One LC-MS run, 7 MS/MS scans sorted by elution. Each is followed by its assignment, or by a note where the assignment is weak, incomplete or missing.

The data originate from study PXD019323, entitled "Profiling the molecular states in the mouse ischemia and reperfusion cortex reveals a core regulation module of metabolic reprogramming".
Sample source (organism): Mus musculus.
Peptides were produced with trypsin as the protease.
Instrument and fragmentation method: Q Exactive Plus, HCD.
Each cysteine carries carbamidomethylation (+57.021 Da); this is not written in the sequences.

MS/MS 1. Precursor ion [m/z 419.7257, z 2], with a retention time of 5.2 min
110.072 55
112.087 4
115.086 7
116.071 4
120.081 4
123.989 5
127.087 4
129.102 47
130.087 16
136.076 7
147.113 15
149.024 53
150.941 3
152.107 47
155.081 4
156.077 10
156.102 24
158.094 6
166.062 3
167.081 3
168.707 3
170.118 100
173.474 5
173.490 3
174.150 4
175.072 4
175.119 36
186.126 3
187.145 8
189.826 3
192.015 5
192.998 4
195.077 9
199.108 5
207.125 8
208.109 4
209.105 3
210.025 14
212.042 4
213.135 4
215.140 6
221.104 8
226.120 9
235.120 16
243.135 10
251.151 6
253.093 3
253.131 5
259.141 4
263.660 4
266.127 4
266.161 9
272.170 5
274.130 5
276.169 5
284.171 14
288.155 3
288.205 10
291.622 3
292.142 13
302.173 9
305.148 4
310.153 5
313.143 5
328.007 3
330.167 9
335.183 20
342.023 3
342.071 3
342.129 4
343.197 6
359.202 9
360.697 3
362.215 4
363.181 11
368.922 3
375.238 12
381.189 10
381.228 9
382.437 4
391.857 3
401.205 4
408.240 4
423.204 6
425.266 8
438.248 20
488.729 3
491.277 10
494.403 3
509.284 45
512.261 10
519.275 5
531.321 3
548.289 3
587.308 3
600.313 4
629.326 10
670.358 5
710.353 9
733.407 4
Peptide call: DK[hydroxyisobutyryl]AGPHK
Estimated confidence: 90%
Alternatives: n/a
Explained intensity: 31%
Species: Mus musculus
Order taken from the database: none
Labelled peaks:
- 147.113: y1
- 284.171: y2
- 381.228: y3
- 438.248: y4
- 509.284: y5
- 362.215: y6^2+
- 330.167: b2
- 401.205: b3
- 129.102: y1-H2O
- 130.087: y1-NH3
- 266.161: y2-H2O
- 313.143: b2-NH3
- 221.104: b4-NH3^2+
- 302.173: a2
- 226.120: internal-AGP
- 292.142: internal-GPH
- 343.197: internal-K[hydroxyisobutyryl]AG
- 363.181: internal-AGPH
- 110.072: Imm-H

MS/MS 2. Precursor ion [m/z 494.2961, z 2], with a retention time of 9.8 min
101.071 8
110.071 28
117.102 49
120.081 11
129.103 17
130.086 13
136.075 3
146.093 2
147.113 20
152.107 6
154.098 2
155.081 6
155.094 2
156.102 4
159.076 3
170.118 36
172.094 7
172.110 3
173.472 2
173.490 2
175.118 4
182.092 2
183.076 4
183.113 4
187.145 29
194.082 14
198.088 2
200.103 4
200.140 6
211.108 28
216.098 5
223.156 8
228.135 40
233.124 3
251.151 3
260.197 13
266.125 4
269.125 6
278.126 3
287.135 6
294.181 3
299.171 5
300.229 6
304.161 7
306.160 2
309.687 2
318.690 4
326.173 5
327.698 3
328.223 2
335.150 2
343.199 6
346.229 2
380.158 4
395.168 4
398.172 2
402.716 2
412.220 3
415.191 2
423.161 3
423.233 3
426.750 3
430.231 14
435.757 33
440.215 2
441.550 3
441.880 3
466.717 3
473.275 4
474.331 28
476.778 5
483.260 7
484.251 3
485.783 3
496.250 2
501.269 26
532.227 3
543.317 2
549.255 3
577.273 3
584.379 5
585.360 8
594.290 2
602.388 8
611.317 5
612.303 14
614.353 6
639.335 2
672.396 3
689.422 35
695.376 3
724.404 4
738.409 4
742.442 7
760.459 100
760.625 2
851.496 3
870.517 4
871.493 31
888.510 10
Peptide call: VQASQK[hydroxyisobutyryl]LK
Estimated confidence: 90%
Alternatives: n/a
Explained intensity: 58%
Species: Mus musculus
Order taken from the database: none
Labelled peaks:
- 147.113: y1
- 260.197: y2
- 474.331: y3
- 602.388: y4
- 689.422: y5
- 760.459: y6
- 888.510: y7
- 228.135: b2
- 299.171: b3
- 129.103: y1-H2O
- 130.086: y1-NH3
- 584.379: y4-H2O
- 585.360: y4-NH3
- 672.396: y5-NH3
- 742.442: y6-H2O
- 870.517: y7-H2O
- 871.493: y7-NH3
- 435.757: y7-H2O^2+
- 211.108: b2-NH3
- 496.250: b5-H2O
- 200.140: a2
- 485.783: prec-NH3^2+
- 159.076: internal-AS
- 172.110: internal-QA-CO
- 198.088: internal-SQ-H2O
- 200.103: internal-QA
- 216.098: internal-SQ
- 269.125: internal-QAS-H2O
- 287.135: internal-QAS
- 300.229: internal-K[hydroxyisobutyryl]L-CO
- 328.223: internal-K[hydroxyisobutyryl]L
- 343.199: internal-QK[hydroxyisobutyryl]
- 412.220: internal-SQK[hydroxyisobutyryl]-H2O
- 415.191: internal-QASQ
- 430.231: internal-SQK[hydroxyisobutyryl]
- 501.269: internal-ASQK[hydroxyisobutyryl]
- 543.317: internal-SQK[hydroxyisobutyryl]L
- 101.071: Imm-Q

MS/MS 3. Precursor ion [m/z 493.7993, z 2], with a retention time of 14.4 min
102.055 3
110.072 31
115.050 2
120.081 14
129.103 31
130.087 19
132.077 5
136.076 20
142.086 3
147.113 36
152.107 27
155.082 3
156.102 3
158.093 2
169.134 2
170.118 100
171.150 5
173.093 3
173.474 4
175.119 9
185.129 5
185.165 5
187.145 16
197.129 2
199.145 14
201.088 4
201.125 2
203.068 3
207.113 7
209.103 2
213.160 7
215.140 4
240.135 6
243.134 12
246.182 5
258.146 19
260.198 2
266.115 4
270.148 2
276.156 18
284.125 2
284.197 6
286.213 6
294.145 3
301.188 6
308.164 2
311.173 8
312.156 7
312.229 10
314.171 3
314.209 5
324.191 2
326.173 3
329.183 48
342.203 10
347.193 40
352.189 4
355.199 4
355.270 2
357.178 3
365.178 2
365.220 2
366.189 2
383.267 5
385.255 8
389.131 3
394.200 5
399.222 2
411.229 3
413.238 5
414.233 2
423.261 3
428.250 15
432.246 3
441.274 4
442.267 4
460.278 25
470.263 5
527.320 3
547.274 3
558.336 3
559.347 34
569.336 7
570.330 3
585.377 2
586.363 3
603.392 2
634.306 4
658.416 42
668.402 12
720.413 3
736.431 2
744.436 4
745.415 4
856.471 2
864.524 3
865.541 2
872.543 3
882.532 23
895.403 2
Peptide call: NK[hydroxyisobutyryl]VVIAEK
Estimated confidence: 90%
Alternatives: n/a
Explained intensity: 44%
Species: Mus musculus
Order taken from the database: none
Labelled peaks:
- 147.113: y1
- 276.156: y2
- 347.193: y3
- 460.278: y4
- 559.347: y5
- 658.416: y6
- 872.543: y7
- 329.183: b2
- 428.250: b3
- 527.320: b4
- 129.103: y1-H2O
- 130.087: y1-NH3
- 258.146: y2-H2O
- 442.267: y4-H2O
- 311.173: b2-H2O
- 312.156: b2-NH3
- 411.229: b3-NH3
- 301.188: a2
- 284.197: internal-VIA
- 312.229: internal-VVI
- 314.171: internal-IAE
- 383.267: internal-VVIA
- 413.238: internal-VIAE
- 102.055: Imm-E

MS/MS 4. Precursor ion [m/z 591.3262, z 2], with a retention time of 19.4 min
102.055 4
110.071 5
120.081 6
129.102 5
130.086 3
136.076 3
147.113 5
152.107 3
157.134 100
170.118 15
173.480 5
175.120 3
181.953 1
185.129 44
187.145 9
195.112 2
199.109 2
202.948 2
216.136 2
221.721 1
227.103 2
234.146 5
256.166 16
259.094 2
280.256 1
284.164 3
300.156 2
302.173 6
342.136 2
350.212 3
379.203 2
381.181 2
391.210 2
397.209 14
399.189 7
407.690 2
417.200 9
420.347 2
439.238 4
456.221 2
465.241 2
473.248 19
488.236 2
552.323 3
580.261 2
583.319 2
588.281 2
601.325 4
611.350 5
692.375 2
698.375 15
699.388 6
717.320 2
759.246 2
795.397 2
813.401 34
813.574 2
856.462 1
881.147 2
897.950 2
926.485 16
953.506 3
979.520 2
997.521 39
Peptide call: AIAIDSK[hydroxyisobutyryl]YSK
Estimated confidence: 90%
Alternatives: n/a
Explained intensity: 70%
Species: Mus musculus
Order taken from the database: A1-I2, S6-K7
Labelled peaks:
- 147.113: y1
- 234.146: y2
- 397.209: y3
- 698.375: y5
- 813.401: y6
- 926.485: y7
- 997.521: y8
- 185.129: b2
- 256.166: b3
- 129.102: y1-H2O
- 130.086: y1-NH3
- 216.136: y2-H2O
- 379.203: y3-H2O
- 795.397: y6-H2O
- 979.520: y8-H2O
- 157.134: a2
- 284.164: internal-SK[hydroxyisobutyryl]-H2O
- 300.156: internal-AID
- 302.173: internal-SK[hydroxyisobutyryl]
- 399.189: internal-DSK[hydroxyisobutyryl]-H2O
- 417.200: internal-DSK[hydroxyisobutyryl]
- 580.261: internal-DSK[hydroxyisobutyryl]Y
- 136.076: Imm-Y

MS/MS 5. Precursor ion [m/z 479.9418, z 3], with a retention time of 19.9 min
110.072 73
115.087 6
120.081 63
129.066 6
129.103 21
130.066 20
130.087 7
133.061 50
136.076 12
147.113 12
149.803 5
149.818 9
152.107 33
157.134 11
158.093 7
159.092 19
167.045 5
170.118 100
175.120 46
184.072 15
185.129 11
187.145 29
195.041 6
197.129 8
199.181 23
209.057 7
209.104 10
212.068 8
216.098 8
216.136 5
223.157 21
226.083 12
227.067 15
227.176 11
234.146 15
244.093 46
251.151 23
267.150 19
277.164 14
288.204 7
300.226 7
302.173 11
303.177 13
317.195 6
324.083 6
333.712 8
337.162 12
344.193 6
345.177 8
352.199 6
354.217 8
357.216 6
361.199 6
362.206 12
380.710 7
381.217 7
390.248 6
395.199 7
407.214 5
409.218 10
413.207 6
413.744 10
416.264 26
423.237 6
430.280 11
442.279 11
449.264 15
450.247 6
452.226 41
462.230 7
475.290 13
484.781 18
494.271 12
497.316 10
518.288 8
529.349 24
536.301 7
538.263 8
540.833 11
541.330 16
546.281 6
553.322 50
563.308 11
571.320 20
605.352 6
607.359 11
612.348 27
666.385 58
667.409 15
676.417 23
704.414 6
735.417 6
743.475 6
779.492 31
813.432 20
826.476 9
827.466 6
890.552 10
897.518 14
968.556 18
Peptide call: DQLLAAK[hydroxyisobutyryl]HIQSK
Estimated confidence: 90%
Alternatives: n/a
Explained intensity: 25%
Species: Mus musculus
Order taken from the database: D1-Q2, A6-K7
Labelled peaks:
- 147.113: y1
- 234.146: y2
- 362.206: y3
- 475.290: y4
- 612.348: y5
- 897.518: y7
- 449.264: y7^2+
- 968.556: y8
- 484.781: y8^2+
- 541.330: y9^2+
- 244.093: b2
- 826.476: b7
- 413.744: b7^2+
- 129.103: y1-H2O
- 130.087: y1-NH3
- 216.136: y2-H2O
- 344.193: y3-H2O
- 345.177: y3-NH3
- 226.083: b2-H2O
- 227.067: b2-NH3
- 216.098: a2
- 357.216: internal-AAK[hydroxyisobutyryl]
- 423.237: internal-AK[hydroxyisobutyryl]H
- 494.271: internal-AAK[hydroxyisobutyryl]H
- 110.072: Imm-H

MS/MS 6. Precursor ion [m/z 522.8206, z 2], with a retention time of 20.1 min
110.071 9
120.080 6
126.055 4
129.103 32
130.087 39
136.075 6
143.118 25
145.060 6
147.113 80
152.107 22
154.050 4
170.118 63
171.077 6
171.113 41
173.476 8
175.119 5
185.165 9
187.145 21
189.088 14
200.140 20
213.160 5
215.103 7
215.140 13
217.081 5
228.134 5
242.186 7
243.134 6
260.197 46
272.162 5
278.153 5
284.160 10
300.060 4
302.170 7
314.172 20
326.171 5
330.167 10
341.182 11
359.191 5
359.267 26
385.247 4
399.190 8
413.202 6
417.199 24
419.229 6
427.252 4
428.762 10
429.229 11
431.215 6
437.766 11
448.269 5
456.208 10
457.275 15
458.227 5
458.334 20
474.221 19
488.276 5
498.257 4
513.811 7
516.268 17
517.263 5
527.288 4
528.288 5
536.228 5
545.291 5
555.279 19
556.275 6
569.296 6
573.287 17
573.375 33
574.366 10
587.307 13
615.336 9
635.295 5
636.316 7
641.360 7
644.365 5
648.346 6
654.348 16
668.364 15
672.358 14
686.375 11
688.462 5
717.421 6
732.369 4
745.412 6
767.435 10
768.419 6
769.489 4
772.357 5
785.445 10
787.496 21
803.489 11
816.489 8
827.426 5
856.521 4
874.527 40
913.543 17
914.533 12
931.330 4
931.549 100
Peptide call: LGSK[hydroxyisobutyryl]DVVIK
Estimated confidence: 40%
Alternatives: something unlisted (60%)
Labelled peaks:
- 147.113: y1
- 260.197: y2
- 359.267: y3
- 458.334: y4
- 787.496: y6
- 874.527: y7
- 437.766: y7^2+
- 931.549: y8
- 171.113: b2
- 587.307: b5
- 686.375: b6
- 785.445: b7
- 129.103: y1-H2O
- 130.087: y1-NH3
- 242.186: y2-H2O
- 769.489: y6-H2O
- 385.247: y6-H2O^2+
- 856.521: y7-H2O
- 428.762: y7-H2O^2+
- 913.543: y8-H2O
- 457.275: y8-H2O^2+
- 569.296: b5-H2O
- 668.364: b6-H2O
- 767.435: b7-H2O
- 768.419: b7-NH3
- 143.118: a2
- 513.811: prec-H2O^2+
- 145.060: internal-GS
- 185.165: internal-VI-CO
- 213.160: internal-VI
- 215.103: internal-DV
- 284.160: internal-SK[hydroxyisobutyryl]-H2O
- 302.170: internal-SK[hydroxyisobutyryl]
- 314.172: internal-DVV
- 330.167: internal-K[hydroxyisobutyryl]D
- 341.182: internal-GSK[hydroxyisobutyryl]-H2O
- 359.191: internal-GSK[hydroxyisobutyryl]
- 399.190: internal-SK[hydroxyisobutyryl]D-H2O
- 417.199: internal-SK[hydroxyisobutyryl]D
- 474.221: internal-GSK[hydroxyisobutyryl]D
- 516.268: internal-SK[hydroxyisobutyryl]DV

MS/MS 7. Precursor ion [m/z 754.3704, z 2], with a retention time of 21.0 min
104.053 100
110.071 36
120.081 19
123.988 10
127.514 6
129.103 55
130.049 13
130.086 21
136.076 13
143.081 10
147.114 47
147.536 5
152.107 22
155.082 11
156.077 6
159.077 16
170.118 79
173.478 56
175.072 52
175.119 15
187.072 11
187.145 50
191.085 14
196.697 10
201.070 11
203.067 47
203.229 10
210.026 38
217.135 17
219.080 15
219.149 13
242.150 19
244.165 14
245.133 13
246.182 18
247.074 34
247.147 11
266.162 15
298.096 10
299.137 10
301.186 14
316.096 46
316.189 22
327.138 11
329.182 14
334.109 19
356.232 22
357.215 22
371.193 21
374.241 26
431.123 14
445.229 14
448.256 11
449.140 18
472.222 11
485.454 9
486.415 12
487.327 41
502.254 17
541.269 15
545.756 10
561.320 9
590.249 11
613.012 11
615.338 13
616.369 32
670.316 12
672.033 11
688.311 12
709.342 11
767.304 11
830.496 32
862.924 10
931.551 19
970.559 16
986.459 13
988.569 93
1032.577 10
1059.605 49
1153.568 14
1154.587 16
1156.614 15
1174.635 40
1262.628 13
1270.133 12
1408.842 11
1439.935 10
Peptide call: DSMDAGTK[hydroxyisobutyryl]ELQVK
Estimated confidence: 90%
Alternatives: n/a
Explained intensity: 55%
Species: Mus musculus
Order taken from the database: D1-S2
Labelled peaks:
- 147.114: y1
- 246.182: y2
- 374.241: y3
- 487.327: y4
- 616.369: y5
- 830.496: y6
- 931.551: y7
- 988.569: y8
- 1059.605: y9
- 1174.635: y10
- 203.067: b2
- 334.109: b3
- 449.140: b4
- 129.103: y1-H2O
- 130.086: y1-NH3
- 356.232: y3-H2O
- 357.215: y3-NH3
- 970.559: y8-H2O
- 316.096: b3-H2O
- 431.123: b4-H2O
- 175.072: a2
- 159.077: internal-GT
- 187.072: internal-DA
- 191.085: internal-SM-CO
- 201.070: internal-SM-H2O
- 219.080: internal-SM
- 242.150: internal-LQ
- 247.074: internal-MD
- 316.189: internal-TK[hydroxyisobutyryl]
- 371.193: internal-ELQ
- 445.229: internal-TK[hydroxyisobutyryl]E
- 502.254: internal-GTK[hydroxyisobutyryl]E
- 104.053: Imm-M